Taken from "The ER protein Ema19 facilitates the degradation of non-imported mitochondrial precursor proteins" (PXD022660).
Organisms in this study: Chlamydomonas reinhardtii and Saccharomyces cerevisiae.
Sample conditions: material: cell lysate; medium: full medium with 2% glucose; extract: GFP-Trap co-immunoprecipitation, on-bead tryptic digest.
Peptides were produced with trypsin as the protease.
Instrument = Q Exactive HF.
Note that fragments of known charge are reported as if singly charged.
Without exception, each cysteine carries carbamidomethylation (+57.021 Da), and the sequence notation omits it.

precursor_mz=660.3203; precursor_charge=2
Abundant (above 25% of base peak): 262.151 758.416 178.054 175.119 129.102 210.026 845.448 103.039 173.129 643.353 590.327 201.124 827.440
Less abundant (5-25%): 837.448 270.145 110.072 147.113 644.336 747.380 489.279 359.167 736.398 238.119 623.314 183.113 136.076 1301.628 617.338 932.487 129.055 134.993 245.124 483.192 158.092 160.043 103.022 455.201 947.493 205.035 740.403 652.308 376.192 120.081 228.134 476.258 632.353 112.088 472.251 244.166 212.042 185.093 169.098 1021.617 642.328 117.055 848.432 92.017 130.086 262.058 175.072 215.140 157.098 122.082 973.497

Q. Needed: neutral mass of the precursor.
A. The m/z less the proton mass (1.00728), all multiplied by 2, is 1318.626 Da.

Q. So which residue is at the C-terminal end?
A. Arginine, symbol R.

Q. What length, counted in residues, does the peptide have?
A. The peptide has 12 residues.

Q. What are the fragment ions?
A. {"imm(H)": 110.072, "imm(R-NH3)": 112.088, "imm(F)": 120.081, "y1-NH3": 158.092, "b2": 175.072, "y1": 175.119, "y2-NH3": 245.124, "y2": 262.151, "y3-H2O": 359.167, "a5": 455.201, "b5": 483.192, "y5": 623.314, "y6": 736.398, "y7": 837.448}

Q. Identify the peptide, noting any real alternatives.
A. SSGNHTIFVDSR (near certain, 99%)

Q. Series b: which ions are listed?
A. b2 and b5.

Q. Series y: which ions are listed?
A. y1, y2, y5, y6 and y7.

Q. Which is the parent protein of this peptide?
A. U3 small nucleolar RNA-associated protein 11 (UTP11, P34247, Saccharomyces cerevisiae), residues 129 to 140.